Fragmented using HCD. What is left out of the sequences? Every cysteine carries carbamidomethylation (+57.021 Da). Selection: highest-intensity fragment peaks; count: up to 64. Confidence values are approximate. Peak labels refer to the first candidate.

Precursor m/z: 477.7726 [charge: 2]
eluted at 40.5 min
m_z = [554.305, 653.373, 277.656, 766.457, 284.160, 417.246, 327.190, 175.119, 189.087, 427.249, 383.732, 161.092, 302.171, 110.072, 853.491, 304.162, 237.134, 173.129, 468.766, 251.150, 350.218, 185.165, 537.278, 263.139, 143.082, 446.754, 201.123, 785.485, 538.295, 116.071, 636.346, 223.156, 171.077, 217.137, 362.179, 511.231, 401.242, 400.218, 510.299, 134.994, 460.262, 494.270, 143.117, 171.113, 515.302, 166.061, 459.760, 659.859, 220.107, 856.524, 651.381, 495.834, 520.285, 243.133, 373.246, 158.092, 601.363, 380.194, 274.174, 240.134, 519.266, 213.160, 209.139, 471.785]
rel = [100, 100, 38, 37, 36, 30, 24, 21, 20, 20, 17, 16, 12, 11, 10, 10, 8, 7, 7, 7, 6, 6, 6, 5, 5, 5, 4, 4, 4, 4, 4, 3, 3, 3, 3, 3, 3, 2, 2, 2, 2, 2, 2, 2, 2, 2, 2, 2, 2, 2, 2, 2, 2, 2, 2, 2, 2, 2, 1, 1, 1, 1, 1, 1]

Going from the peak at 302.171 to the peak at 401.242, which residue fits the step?
The observed gap, 99.071, agrees with the residue mass of valine (V), 99.068.

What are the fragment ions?
175.119,y1 +R
304.162,y2 +E
417.246,y3 +L
554.305,y4 +H
277.656,y4^2+
653.373,y5 +V
327.190,y5^2+
766.457,y6 +I
383.732,y6^2+
853.491,y7 +S
427.249,y7^2+
189.087,b2 +TS
302.171,b3 +I
401.242,b4 +V
538.295,b5 +H
651.381,b6 +L
158.092,y1-NH3
400.218,y3-NH3
537.278,y4-NH3
636.346,y5-NH3
171.077,b2-H2O
284.160,b3-H2O
520.285,b5-H2O
161.092,a2
274.174,a3
373.246,a4
468.766,precursor-H2O^2+
173.129,int. SI-CO
185.165,int. IV-CO
201.123,int. SI
209.139,int. VH-CO
213.160,int. IV
223.156,int. HL-CO
237.134,int. VH
243.133,int. LE
251.150,int. HL
350.218,int. IVH
362.179,int. HLE-H2O
380.194,int. HLE
110.072,immonium H

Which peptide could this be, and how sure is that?
- TSIVHLER, high, 99%

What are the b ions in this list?
b2, b3, b4, b5 and b6.

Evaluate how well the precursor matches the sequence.
From the calculated m/z, 477.7720, an error of +1.3 ppm follows.

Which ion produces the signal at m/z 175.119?
The peak at m/z 175.119 is assigned to y1, which represents the last residue (R), charge 1+.